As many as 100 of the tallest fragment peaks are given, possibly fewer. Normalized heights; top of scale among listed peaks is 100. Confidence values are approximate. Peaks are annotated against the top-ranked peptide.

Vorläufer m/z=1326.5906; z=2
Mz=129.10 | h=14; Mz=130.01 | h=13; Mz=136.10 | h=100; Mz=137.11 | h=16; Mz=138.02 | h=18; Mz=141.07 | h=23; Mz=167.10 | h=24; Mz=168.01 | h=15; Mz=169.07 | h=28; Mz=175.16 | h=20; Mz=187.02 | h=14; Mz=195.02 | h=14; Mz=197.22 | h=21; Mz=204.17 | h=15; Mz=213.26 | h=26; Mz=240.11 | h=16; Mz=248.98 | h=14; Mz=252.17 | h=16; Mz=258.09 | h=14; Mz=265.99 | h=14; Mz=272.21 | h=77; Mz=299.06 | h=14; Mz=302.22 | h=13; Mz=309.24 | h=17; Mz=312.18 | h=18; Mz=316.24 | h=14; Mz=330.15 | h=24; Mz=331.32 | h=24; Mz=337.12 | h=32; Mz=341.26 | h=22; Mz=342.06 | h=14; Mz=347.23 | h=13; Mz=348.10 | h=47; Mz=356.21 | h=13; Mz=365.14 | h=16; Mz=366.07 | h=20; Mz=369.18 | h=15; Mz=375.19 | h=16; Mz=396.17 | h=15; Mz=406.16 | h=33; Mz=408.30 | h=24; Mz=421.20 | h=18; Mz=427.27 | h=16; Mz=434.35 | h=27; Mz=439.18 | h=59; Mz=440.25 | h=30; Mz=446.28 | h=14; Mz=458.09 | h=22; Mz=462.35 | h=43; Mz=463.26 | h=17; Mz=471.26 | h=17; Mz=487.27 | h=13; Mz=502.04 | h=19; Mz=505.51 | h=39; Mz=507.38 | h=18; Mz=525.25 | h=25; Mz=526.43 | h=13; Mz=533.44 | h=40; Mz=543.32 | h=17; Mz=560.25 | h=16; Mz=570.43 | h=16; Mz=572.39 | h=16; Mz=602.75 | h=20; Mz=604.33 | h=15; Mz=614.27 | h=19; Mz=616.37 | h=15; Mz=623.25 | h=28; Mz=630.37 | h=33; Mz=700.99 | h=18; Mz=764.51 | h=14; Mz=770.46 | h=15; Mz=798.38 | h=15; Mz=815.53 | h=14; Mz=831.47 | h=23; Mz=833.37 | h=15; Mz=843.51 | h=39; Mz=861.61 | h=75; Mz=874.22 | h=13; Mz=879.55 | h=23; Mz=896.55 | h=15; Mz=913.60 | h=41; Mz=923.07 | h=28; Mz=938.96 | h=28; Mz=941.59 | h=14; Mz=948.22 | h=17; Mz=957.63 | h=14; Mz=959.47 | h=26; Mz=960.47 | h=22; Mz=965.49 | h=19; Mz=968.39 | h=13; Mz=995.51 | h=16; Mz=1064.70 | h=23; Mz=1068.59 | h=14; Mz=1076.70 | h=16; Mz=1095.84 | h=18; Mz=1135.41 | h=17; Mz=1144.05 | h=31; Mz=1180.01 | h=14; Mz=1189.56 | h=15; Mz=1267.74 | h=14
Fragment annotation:
  141.07 a2
  169.07 b2
  175.16 y1
  272.21 y2
  341.26 y3-H3PO4
  421.20 y3-H2O
  439.18 y3
  525.25 y5-H3PO4
  533.44 b6
  623.25 y5
  630.37 b7
  764.51 y8-H3PO4
  770.46 a9
  798.38 b9
  843.51 y17-H3PO4++
  861.61 y9-H3PO4
  959.47 y9
  1189.56 b14-H3PO4
Interpretation: APPGPLPPAAS[+79.9663]PGPPAAS[+79.9663]PPAAPSS[+79.9663]PR [0.95]
Modifications: phosphorylation on S11, phosphorylation on S18 and phosphorylation on S25
Molecular formula: C109H173N30O41P3
Calculated monoisotopic mass: 2651.1587 Da
Precursor mass error: +3.0 ppm
Bond coverage: 9 of 26
Source protein: Potassium/sodium hyperpolarization-activated cyclic nucleotide-gated channel 2 (Hcn2, O88703)
Neutral mass: 2651.167 Da

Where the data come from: Taxon: Mus musculus. Spectra from Orbitrap Fusion Lumos. Expect fragment mass errors of up to 0.5 m/z.